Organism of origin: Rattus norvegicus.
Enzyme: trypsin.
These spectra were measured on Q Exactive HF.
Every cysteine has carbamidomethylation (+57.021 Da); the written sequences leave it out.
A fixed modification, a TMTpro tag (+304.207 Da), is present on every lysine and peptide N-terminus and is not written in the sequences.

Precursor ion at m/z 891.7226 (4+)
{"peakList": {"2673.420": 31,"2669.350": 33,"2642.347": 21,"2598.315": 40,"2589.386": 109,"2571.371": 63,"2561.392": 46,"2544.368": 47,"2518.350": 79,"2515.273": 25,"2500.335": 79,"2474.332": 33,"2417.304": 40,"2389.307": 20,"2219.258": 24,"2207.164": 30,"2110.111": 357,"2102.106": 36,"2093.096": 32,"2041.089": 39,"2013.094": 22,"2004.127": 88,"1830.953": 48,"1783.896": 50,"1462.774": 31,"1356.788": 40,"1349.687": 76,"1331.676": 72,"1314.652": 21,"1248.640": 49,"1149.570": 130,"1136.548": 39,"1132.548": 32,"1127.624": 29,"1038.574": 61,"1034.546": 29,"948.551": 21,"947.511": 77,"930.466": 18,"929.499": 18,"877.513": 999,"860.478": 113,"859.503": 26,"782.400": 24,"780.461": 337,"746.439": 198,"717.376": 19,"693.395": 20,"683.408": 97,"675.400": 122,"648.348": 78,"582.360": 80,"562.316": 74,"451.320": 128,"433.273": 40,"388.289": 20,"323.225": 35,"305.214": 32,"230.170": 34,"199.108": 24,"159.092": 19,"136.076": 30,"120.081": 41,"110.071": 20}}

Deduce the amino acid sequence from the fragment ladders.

The precursor's neutral mass is 3562.861 Da, given m/z 891.7226 and charge 4+.

y-ion series, C-terminus onward, starting at 19.018 (water plus a proton):
y1 451.320: +432.302 = K(+304.21)
y2 582.360: +131.040 = M
y3 683.408: +101.048 = T
y4 780.461: +97.053 = P
y5 877.513: +97.052 = P
y6 948.551: +71.038 = A
y? 1356.788: +408.237 = a gap (residues unknown)
y? 2102.106: +745.318 = a gap (residues unknown)
MH+ - last y ion: 1461.76 = a gap (residues unknown)

From the N-terminus, the b series, with one proton (1.007) as its origin:
b1 433.273: +432.266 = Q with the terminal +304.21
b2 562.316: +129.043 = E
b3 675.400: +113.084 = L/I
b4 746.439: +71.039 = A
b5 860.478: +114.039 = N
b6 947.511: +87.033 = S
b7 1034.546: +87.035 = S
b8 1149.570: +115.024 = D
b9 1248.640: +99.070 = V
b10 1349.687: +101.047 = T
b11 1462.774: +113.087 = L/I
b? 1830.953: +368.179 = a gap (residues unknown)
b? 2041.089: +210.136 = a gap, perhaps L/I + P
b? 2515.273: +474.184 = a gap (residues unknown)

Given the precursor mass, the b ion at 2041.089 and the y ion at 1356.788 break bonds that are 167.00 apart: S(+79.97)
Given the precursor mass, the b ion at 2515.273 and the y ion at 1356.788 break bonds that are 307.19 apart: a gap (residues unknown)
Given the precursor mass, the b ion at 2515.273 and the y ion at 948.551 break bonds that are 101.05 apart: T

These singly charged ions give only part of the sequence: QELANSSDVTL{368.179}{210.136}S(+79.97){307.19}TAPPTMK. Mass does not tell L from I, so L stands for either.

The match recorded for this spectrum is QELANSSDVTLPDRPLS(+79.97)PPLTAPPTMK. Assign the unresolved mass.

PDR accounts for the 368.179 gap (calc. 368.181).
PL accounts for the 210.136 gap (calc. 210.137).
PPL accounts for the 307.19 gap (calc. 307.190).
Its calculated mass is 3562.860 Da, and the precursor gives 3562.861.

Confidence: 98%
Labelled peaks: y1 at 451.320; y2 at 582.360; y3 at 683.408; y4 at 780.461; y5 at 877.513; y6 at 948.551; y10 at 1356.788; y16 at 2102.106; b1 at 433.273; b2 at 562.316; b3 at 675.400; b4 at 746.439; b5 at 860.478; b6 at 947.511; b7 at 1034.546; b8 at 1149.570; b9 at 1248.640; b10 at 1349.687; b11 at 1462.774; b14 at 1830.953; b16 at 2041.089; b20 at 2515.273; y5-18 at 859.503; y16-98 at 2004.127; b6-18 at 929.499; b8-17 at 1132.548; b10-18 at 1331.676; b17-98 at 2110.111; b18-98 at 2207.164; b20-98 at 2417.304; b21-98 at 2518.350; b21-18 at 2598.315; b22-98 at 2589.386; b22-18 at 2669.350; a16 at 2013.094; int. PT at 199.108; tag ion at 305.214